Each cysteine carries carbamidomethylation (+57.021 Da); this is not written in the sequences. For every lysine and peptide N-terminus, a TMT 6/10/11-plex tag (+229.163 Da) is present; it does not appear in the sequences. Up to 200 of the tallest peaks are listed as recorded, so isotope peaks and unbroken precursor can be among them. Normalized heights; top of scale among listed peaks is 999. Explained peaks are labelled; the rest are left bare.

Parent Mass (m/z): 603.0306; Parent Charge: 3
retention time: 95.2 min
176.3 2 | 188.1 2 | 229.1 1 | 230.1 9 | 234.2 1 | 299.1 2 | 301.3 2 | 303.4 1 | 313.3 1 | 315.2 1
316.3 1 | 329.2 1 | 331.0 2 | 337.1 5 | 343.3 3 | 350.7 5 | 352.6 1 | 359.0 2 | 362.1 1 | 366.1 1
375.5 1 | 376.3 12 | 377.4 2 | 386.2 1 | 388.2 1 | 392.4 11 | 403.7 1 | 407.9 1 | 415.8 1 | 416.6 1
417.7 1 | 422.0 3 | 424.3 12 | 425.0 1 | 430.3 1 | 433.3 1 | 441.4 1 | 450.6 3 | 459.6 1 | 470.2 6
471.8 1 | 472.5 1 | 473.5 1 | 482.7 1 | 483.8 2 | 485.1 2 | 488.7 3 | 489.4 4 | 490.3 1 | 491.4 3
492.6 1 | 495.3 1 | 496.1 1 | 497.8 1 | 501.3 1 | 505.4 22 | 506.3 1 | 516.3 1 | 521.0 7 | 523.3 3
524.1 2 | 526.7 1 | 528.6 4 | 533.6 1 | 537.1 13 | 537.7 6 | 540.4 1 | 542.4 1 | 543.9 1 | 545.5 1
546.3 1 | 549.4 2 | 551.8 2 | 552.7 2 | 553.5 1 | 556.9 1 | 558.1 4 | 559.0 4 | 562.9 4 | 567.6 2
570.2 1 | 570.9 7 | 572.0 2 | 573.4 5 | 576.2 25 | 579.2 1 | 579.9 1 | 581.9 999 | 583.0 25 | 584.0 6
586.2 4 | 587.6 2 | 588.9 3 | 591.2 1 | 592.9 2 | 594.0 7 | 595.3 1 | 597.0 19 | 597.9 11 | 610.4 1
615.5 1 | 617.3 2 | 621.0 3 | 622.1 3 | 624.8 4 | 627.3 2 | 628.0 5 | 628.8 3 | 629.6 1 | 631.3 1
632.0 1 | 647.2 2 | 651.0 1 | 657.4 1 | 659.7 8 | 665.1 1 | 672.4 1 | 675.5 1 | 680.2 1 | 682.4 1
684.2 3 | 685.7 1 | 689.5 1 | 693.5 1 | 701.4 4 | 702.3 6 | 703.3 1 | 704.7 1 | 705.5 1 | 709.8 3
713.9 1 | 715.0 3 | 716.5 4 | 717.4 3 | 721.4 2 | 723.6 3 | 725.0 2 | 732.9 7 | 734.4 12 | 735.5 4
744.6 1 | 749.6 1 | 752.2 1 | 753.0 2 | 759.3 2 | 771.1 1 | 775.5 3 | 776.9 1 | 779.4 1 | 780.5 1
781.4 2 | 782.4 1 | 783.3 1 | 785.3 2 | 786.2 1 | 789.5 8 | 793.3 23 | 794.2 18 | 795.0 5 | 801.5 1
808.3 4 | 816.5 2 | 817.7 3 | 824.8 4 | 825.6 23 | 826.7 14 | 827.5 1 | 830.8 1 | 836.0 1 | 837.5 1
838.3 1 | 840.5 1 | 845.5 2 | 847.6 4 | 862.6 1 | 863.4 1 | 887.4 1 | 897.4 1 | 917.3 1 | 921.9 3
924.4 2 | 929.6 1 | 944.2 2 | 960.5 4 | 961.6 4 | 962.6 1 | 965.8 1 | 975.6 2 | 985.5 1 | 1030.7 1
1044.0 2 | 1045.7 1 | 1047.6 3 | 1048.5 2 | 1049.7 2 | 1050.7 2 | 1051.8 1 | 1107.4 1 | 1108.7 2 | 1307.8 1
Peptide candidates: {"LKM[Oxidation]PEMNIK": "fairly high, 90%"}
PTMs: oxidation on M3
Molecular formula: C72[13C]12H146N15[15N]3O20S2
Error: -0.9 ppm
Intensity explained: 0%
Cleavages seen: 0 of 8
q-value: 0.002
Species: Homo sapiens
Neutral mass: 1806.070 Da

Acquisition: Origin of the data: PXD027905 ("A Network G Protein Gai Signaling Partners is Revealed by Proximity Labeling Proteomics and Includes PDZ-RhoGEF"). Source species: Homo sapiens. Reduction with DTT, chloroacetamide alkylation, trypsin digestion, C18 desalting, TMT10plex labeling, pooled, high-pH reversed-phase fractionation into 8 fractions; nano-LC C18 50 cm, Orbitrap Fusion, multinotch SPS-MS3 quantitation. The digest was prepared with trypsin. Run on Orbitrap Fusion, fragmented with CID. Expect fragment mass errors of up to 0.5 m/z.